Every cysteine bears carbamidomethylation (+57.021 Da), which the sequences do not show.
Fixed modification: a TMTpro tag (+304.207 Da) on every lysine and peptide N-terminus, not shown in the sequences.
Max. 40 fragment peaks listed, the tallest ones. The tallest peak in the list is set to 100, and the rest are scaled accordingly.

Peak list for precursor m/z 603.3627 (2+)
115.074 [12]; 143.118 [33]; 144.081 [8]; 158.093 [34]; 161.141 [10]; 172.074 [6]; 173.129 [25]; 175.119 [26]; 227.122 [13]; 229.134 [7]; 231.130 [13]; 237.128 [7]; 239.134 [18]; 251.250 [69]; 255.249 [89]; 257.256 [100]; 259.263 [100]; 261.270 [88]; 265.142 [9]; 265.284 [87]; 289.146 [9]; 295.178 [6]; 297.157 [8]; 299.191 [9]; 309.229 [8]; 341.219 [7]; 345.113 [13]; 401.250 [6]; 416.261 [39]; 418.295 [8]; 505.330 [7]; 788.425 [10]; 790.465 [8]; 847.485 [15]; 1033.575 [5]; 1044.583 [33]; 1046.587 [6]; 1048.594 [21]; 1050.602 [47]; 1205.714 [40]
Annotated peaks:
y1-17: 158.09
y1: 175.12
y4: 416.26
b1: 418.30
b2: 505.33
y8: 788.43
b5: 790.47
b6: 847.49
parent: 1205.71
Proposed peptide: LSIGDGIAR (0.80)
Neutral mass: 1204.711 Da

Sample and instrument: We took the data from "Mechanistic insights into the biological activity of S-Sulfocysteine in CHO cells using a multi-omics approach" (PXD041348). The sample material stems from Cricetulus griseus. Sample details: run type: fraction series; strain: CHO-K1 GS; material: cells; extract: tryptic peptides, high pH reversed-phase fraction; fraction: fraction 3. The peptides come from proteins digested with trypsin. Run on timsTOF Pro.